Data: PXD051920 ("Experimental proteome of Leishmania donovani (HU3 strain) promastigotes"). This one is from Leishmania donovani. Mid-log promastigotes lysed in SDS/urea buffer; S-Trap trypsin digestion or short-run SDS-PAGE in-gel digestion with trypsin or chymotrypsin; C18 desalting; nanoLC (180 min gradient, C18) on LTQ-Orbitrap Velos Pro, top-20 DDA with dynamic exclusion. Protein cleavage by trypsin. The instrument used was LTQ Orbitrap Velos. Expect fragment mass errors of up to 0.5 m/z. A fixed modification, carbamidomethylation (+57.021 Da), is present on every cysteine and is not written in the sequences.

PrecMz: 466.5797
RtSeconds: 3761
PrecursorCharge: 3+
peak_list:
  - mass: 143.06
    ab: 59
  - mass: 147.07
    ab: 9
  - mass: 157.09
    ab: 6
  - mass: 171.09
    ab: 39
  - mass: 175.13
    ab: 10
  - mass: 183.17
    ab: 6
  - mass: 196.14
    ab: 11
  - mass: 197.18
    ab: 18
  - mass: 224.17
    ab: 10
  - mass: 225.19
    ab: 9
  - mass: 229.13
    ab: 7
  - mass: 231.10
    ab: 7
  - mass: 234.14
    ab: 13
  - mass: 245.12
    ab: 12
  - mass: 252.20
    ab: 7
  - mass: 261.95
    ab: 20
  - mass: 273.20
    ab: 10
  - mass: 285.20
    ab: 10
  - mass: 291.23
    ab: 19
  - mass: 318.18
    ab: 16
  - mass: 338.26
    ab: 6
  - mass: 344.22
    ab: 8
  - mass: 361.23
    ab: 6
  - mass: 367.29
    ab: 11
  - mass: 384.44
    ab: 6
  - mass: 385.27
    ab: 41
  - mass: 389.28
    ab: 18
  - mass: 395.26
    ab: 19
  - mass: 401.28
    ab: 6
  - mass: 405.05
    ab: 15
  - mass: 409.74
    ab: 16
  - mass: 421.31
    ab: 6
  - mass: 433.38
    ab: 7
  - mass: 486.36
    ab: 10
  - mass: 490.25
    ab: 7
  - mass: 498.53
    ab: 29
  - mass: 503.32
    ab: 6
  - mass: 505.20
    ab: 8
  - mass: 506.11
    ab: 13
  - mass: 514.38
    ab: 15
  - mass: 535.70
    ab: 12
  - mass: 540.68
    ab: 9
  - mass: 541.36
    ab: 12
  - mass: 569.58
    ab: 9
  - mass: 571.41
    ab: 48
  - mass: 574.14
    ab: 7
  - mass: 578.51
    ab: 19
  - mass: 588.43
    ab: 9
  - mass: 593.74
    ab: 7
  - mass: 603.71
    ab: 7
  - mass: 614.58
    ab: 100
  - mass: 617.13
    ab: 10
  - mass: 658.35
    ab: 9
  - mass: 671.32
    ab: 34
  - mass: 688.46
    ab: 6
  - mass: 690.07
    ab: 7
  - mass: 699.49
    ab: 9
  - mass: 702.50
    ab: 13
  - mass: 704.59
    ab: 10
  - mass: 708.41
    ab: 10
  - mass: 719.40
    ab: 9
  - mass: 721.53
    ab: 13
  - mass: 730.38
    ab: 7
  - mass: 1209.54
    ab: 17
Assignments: y1 +K (147.07); y2 +S (234.14); y6 (658.35); y10²⁺ (540.68); y11²⁺ +F (614.58); y12²⁺ +L (671.32); b2 +GL (171.09); b3 +F (318.18); b4 +A (389.28); b5 +T (490.25); b10²⁺ (514.38); a2 (143.06)
Call: GLFATIHETGHSK
Assignment confidence: confident, 99%
Modifications: none; Molecular formula: C62H96N18O19; Calculated mass: 1396.7099 Da; Precursor error: +5.3 ppm; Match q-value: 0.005; Residues whose order the peaks leave open: I6-H7, E8-G10